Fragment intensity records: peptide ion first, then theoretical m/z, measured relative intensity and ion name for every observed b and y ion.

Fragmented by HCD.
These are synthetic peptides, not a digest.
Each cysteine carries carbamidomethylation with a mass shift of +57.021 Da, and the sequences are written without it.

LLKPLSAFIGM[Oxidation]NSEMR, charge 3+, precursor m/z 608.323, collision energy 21
175.119 55 y(1)
227.175 55 b(2)
306.159 55 y(2)
355.270 37 b(3)
362.242 37 b(7)^2
392.160 92 y(6)^2
420.671 333 y(7)^2
435.202 55 y(3)
435.776 333 b(8)^2
477.213 407 y(8)^2
492.318 185 b(9)^2
520.829 74 b(10)^2
522.234 74 y(4)
550.747 111 y(9)^2
586.265 74 y(10)^2
594.346 55 b(11)^2
629.781 19 y(11)^2
636.277 185 y(5)
651.368 37 b(12)^2
652.439 37 b(6)
694.884 55 b(13)^2
723.476 185 b(7)
734.850 185 y(13)^2
759.405 37 b(14)^2
783.312 185 y(6)
798.897 130 y(14)^2
824.925 37 b(15)^2
840.334 999 y(7)
870.545 647 b(8)
953.418 166 y(8)
983.629 130 b(9)
1040.650 37 b(10)
1100.486 19 y(9)

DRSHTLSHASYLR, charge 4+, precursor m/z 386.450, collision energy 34
175.119 919 y(1)
226.137 20 y(3)^2
248.617 310 b(4)^2
269.653 20 y(4)^2
272.135 140 b(2)
288.203 440 y(2)
299.141 260 b(5)^2
305.171 20 y(5)^2
312.155 130 b(8)^3
335.834 30 b(9)^3
355.683 70 b(6)^2
359.167 170 b(3)
364.844 30 b(10)^3
373.701 350 y(6)^2
399.199 140 b(7)^2
451.266 569 y(3)
467.728 90 b(8)^2
473.759 80 y(8)^2
496.226 210 b(4)
503.247 30 b(9)^2
524.283 60 y(9)^2
538.298 999 y(4)
546.763 20 b(10)^2
597.274 30 b(5)
609.336 460 y(5)
710.358 70 b(6)
746.394 50 y(6)
797.390 120 b(7)
833.426 90 y(7)

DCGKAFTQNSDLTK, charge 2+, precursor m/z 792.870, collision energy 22
248.160 100 y(2)
361.245 100 y(3)
461.181 100 b(4)
532.218 200 b(5)
655.341 300 y(12)^2
679.287 200 b(6)
735.356 999 y(13)^2
906.453 200 y(8)
1053.521 300 y(9)
1124.558 400 y(10)
1224.495 100 b(11)

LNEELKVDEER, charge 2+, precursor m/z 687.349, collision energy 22
175.119 150 y(1)
228.134 270 b(2)
304.162 999 y(2)
357.177 140 b(3)
433.204 509 y(3)
486.219 480 b(4)
548.231 460 y(4)
573.786 569 y(9)^2
599.304 440 b(5)
630.807 470 y(10)^2
647.299 769 y(5)
775.394 659 y(6)
826.467 280 b(7)
888.479 629 y(7)
941.494 410 b(8)
1017.521 310 y(8)
1070.536 719 b(9)
1146.564 280 y(9)
1199.579 110 b(10)

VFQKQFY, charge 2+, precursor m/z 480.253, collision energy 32
182.081 999 y(1)
247.144 460 b(2)
329.150 270 y(2)
375.203 200 b(3)
430.719 120 y(6)^2
457.208 230 y(3)
503.298 70 b(4)
585.303 709 y(4)
631.356 360 b(5)
713.362 470 y(5)
778.425 120 b(6)
860.430 300 y(6)

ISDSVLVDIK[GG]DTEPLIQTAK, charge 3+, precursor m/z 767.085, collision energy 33
147.113 70 y(1)
201.123 280 b(2)
218.150 70 y(2)
316.150 110 b(3)
319.198 170 y(3)
385.742 130 y(7)^2
403.182 120 b(4)
447.256 310 y(4)
502.251 260 b(5)
560.340 210 y(5)
615.335 70 b(6)
673.424 70 y(6)
679.370 170 y(11)^2
714.403 40 b(7)
735.912 120 y(12)^2
770.477 999 y(7)
793.425 80 y(13)^2
829.430 50 b(8)
842.959 80 y(14)^2
899.520 230 y(8)
949.036 20 y(16)^2
1000.567 280 y(9)
1093.581 40 y(19)^2
1115.594 500 y(10)
1357.732 230 y(11)
1470.816 70 y(12)
1585.843 150 y(13)
1684.912 30 y(14)

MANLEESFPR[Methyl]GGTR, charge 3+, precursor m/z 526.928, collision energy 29
175.119 40 y(1)
203.085 150 b(2)
317.128 180 b(3)
329.193 20 y(6)^2
402.727 20 y(7)^2
430.212 10 b(4)
446.243 160 y(8)^2
510.765 350 y(9)^2
575.286 769 y(10)^2
631.828 440 y(11)^2
688.849 999 y(12)^2
724.368 649 y(13)^2

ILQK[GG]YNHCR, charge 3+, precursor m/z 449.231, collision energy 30
175.119 130 y(1)
227.175 140 b(2)
335.150 220 y(2)
472.209 260 y(3)
496.230 420 y(6)^2
560.259 380 y(7)^2
586.251 250 y(4)
616.801 999 y(8)^2
749.315 470 y(5)
991.453 250 y(6)

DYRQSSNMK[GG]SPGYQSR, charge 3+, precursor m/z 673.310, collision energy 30
175.119 30 y(1)
262.151 20 y(2)
354.177 330 y(6)^2
390.210 30 y(3)
397.693 50 y(7)^2
435.199 20 b(3)
491.706 20 b(8)^2
518.762 60 y(8)^2
553.273 40 y(4)
563.257 30 b(4)
584.282 50 y(9)^2
610.294 170 y(5)
612.775 90 b(9)^2
650.289 30 b(5)
656.291 80 b(10)^2
707.347 999 y(6)
737.321 70 b(6)
794.379 739 y(7)
851.364 210 b(7)
870.416 20 y(14)^2
982.405 300 b(8)
1036.517 100 y(8)
1224.543 50 b(9)
1311.575 70 b(10)

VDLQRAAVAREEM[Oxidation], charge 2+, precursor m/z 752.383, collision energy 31
166.053 60 y(1)
215.103 20 b(2)
295.096 10 y(2)
328.187 10 b(3)
540.817 50 b(10)^2
580.240 10 y(4)
588.793 10 y(10)^2
605.339 60 b(11)^2
612.346 40 b(5)
645.335 999 y(11)^2
651.277 30 y(5)
669.860 240 b(12)^2
683.383 20 b(6)
750.345 30 y(6)
754.421 30 b(7)
821.382 30 y(7)
853.489 50 b(8)
892.419 60 y(8)
924.526 30 b(9)

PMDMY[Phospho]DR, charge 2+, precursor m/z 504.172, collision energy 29
175.119 130 y(1)
229.101 140 b(2)
344.127 110 b(3)
475.168 30 b(4)
533.176 90 y(3)
664.216 300 y(4)
779.243 999 y(5)
833.225 20 b(6)
910.283 769 y(6)

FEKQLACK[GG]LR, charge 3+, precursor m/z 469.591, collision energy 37
175.119 769 y(1)
277.118 110 b(2)
288.203 400 y(2)
345.689 40 y(4)^2
405.213 90 b(3)
530.341 370 y(3)
533.272 330 b(4)
565.827 50 y(8)^2
646.356 80 b(5)
690.372 999 y(4)
761.409 549 y(5)
874.493 380 y(6)
1002.551 260 y(7)

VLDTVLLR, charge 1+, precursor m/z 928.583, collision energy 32
175.119 390 y(1)
213.160 60 b(2)
288.203 50 y(2)
328.187 70 b(3)
401.287 30 y(3)
429.234 240 b(4)
528.303 160 b(5)
601.403 999 y(5)
641.387 90 b(6)
716.430 40 y(6)